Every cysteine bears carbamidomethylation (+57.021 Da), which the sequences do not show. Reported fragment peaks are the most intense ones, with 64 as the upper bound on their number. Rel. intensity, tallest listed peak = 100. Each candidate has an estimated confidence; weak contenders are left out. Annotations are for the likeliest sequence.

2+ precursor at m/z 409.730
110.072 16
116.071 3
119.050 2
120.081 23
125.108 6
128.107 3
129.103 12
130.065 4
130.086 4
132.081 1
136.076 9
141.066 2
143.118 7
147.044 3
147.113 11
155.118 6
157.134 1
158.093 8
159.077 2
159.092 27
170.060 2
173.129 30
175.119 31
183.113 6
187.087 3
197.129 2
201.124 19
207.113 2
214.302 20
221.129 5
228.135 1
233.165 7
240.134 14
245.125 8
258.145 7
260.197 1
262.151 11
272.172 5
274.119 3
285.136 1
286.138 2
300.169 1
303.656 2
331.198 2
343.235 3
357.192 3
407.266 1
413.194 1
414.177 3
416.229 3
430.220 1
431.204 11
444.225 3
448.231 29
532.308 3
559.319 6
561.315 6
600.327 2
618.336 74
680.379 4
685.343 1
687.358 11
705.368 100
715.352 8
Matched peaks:
158.093 → y1-17
159.092 → Imm-W
173.129 → a2
175.119 → y1
183.113 → b2-18
201.124 → b2
240.134 → b3-18
245.125 → y2-17
258.145 → b3
262.151 → y2
274.119 → internal WS
300.169 → internal LW
357.192 → internal GLW
430.220 → y3-18
431.204 → y3-17
444.225 → internal SGLW
448.231 → y3
561.315 → y4
600.327 → y5-18
618.336 → y5
687.358 → y6-18
705.368 → y6
Proposed sequence: LSGLWSR (99%)
Elemental formula: C37H59N11O10
Neutral mass: 817.445 Da
Order not shown by the fragments: none

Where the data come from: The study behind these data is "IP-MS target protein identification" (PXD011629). Sample details: material: SDS-PAGE gel band of immunoprecipitate; treatment: immunoprecipitation with monoclonal antibody; extract: antibody pull-down, in-gel digest. The enzyme used for digestion was trypsin. Fragmented using HCD.